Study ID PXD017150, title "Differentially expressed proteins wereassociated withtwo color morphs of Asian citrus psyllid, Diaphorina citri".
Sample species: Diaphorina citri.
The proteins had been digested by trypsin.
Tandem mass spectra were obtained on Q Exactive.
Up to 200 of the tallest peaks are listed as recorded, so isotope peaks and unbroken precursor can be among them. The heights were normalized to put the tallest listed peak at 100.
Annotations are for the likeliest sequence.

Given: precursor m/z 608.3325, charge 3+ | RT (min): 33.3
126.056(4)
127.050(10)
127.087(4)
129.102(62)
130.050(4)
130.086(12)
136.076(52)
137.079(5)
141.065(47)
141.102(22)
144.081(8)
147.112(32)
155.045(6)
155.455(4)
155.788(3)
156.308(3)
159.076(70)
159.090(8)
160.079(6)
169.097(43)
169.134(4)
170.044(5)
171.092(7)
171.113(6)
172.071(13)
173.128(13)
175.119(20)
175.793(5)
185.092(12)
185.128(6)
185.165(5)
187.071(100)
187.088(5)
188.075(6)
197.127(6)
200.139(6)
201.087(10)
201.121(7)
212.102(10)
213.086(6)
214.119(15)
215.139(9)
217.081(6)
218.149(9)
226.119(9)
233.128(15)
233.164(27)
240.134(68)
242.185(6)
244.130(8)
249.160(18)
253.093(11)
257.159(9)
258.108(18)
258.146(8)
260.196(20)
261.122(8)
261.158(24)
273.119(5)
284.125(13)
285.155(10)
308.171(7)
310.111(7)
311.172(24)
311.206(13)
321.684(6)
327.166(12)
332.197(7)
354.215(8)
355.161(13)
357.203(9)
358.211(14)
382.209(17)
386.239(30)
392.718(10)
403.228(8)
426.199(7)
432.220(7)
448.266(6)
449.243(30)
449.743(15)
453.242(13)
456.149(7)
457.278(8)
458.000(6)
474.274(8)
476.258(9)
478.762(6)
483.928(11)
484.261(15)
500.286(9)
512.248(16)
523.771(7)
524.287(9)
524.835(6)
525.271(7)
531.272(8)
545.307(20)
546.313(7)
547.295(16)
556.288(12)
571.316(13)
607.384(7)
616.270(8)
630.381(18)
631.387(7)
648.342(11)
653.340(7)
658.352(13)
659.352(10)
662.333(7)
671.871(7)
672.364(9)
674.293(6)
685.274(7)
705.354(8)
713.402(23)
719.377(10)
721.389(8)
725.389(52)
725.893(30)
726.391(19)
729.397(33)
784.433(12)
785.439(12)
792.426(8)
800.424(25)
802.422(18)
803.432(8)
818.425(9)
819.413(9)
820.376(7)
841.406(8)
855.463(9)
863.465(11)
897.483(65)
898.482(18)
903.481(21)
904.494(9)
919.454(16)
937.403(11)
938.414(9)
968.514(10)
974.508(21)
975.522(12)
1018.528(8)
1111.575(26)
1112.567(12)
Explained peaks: 240.134 is internal AAP | 897.483 is y(10) | 129.102 is y(1)-H2O | 729.397 is y(8) | 147.112 is y(1) | 449.243 is y(10)^2 | 386.239 is y(4) | 233.164 is a(2) | 800.424 is y(9) | 311.172 is internal AAAP | 261.158 is b(2) | 713.402 is b(8) | 545.307 is b(6) | 898.482 is y(10) M+1 | 382.209 is internal PAAAA | 512.248 is internal PAASNA | 214.119 is internal AAA | 449.743 is y(10)^2 M+1 | 571.316 is y(6) | 658.352 is y(7) | 784.433 is b(9) | 130.086 is y(1)-NH3 | 785.439 is b(9) M+1 | 327.166 is internal PAAS | 659.352 is y(7) M+1 | 968.514 is y(11) | 285.155 is internal AAAA | 218.149 is y(2) | 855.463 is b(10) | 457.278 is y(5) | 403.228 is b(4) | 474.274 is b(5) | 546.313 is b(6) M+1 | 332.197 is b(3) | 201.121 is y(2)-NH3 | 200.139 is y(2)-H2O | 273.119 is internal ASN
Rank 1: FLAAAAPAAAAPAASNAPAAK
Confidence: 99%
Precursor mass error: +1.1 ppm
Matched intensity: 34%
Backbone bonds with an ion: 17 of 20
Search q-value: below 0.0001
Observed mass: 1821.976 Da
Residues the ladder does not order: F1-L2, P7-A8, P18-A19